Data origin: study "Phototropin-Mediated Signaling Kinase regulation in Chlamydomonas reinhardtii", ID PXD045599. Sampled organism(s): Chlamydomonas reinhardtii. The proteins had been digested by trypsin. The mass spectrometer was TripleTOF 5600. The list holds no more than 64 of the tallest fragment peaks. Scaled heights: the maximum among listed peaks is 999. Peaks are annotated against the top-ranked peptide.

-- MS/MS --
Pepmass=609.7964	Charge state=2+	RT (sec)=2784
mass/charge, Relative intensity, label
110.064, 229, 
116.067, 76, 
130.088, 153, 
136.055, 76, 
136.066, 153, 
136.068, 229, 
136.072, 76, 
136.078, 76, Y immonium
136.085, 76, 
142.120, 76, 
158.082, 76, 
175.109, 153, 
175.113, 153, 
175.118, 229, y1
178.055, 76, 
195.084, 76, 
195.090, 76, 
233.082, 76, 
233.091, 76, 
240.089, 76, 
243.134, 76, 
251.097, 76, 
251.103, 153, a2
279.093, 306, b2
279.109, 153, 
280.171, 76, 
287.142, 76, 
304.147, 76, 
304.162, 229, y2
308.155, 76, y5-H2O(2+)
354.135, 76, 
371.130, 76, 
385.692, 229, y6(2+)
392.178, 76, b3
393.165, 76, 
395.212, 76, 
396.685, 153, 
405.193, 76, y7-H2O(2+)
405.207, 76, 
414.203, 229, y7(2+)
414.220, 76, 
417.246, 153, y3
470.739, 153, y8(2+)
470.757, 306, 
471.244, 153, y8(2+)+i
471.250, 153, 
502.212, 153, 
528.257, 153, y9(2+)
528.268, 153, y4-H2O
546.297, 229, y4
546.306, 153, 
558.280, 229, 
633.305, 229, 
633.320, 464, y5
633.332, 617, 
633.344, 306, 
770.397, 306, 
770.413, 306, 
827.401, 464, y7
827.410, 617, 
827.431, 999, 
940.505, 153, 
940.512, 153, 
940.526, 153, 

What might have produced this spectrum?
1. YDIGHSEIER, firm, 99%

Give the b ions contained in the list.
b2 and b3.

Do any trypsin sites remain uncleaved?
There are none.

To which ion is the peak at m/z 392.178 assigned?
m/z 392.178 corresponds to b3, i.e. the first 3 residues (YDI), charge 1+.